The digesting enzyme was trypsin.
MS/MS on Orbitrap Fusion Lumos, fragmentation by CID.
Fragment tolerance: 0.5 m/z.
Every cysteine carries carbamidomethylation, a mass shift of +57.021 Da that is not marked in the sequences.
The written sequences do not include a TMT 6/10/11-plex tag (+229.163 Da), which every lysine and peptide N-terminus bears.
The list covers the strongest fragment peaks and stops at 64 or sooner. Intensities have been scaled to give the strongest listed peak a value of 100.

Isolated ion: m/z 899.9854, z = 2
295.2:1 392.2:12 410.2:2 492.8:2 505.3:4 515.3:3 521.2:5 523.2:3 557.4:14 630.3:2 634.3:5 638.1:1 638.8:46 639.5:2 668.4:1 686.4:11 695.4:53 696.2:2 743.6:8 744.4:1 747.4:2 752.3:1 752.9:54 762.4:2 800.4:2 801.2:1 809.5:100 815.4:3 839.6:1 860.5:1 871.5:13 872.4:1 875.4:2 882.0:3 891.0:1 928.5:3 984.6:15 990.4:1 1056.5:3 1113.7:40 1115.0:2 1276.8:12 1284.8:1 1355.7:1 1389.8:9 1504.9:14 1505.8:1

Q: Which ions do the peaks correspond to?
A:
* 295.2 = y2
* 410.2 = y3
* 523.2 = y4
* 686.4 = y5
* 815.4 = y6
* 928.5 = y7
* 1056.5 = y8
* 515.3 = b3
* 630.3 = b4
* 743.6 = b5
* 871.5 = b6
* 984.6 = b7
* 1113.7 = b8
* 1276.8 = b9
* 1389.8 = b10
* 1504.9 = b11
* 392.2 = y3-H2O
* 505.3 = y4-H2O
* 744.4 = b5 isotope
* 872.4 = b6 isotope
* 1505.8 = b11 isotope

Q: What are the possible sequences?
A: TLADLQLEYLDLY
Confidence in the match: very high, 99%

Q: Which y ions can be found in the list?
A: y2, y3, y4, y5, y6, y7 and y8.